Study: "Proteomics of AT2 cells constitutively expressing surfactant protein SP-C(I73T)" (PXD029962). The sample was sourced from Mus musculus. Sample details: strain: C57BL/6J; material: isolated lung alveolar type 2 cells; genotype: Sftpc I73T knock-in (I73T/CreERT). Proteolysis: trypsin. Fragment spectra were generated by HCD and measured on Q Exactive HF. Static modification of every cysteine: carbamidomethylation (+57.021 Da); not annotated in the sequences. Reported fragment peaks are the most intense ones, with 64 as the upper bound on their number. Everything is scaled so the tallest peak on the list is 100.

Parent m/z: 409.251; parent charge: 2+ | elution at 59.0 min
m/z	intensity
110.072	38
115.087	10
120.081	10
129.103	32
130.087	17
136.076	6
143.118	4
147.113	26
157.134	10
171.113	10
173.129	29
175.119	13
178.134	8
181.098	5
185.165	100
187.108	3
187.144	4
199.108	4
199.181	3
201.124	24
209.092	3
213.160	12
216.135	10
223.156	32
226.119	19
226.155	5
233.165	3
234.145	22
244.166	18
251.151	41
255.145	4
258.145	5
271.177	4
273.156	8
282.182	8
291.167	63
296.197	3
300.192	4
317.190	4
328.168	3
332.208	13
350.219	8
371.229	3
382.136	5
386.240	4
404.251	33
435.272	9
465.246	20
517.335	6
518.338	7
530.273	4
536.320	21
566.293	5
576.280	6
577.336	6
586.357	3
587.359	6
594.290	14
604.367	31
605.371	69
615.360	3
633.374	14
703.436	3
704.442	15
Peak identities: 175.12 is y1 +R; 435.27 is y3 +FI; 536.32 is y4 +T; 633.37 is y5 +P; 317.19 is y5(2+); 282.18 is b3 +IAP; 271.18 is y2-NH3; 615.36 is y5-H2O; 157.13 is a2; 120.08 is immonium F
Matches: {"IAPTFIR": "90%"}
Modified residues: none
Elemental formula: C39H64N10O9
Cleavages seen: 4 of 6
Source protein: Protein adenylyltransferase SelO, mitochondrial (Selenoo, Q9DBC0)
Location: 248-254
Organism: Mus musculus
Order taken from the database: I1-A2, F5-I6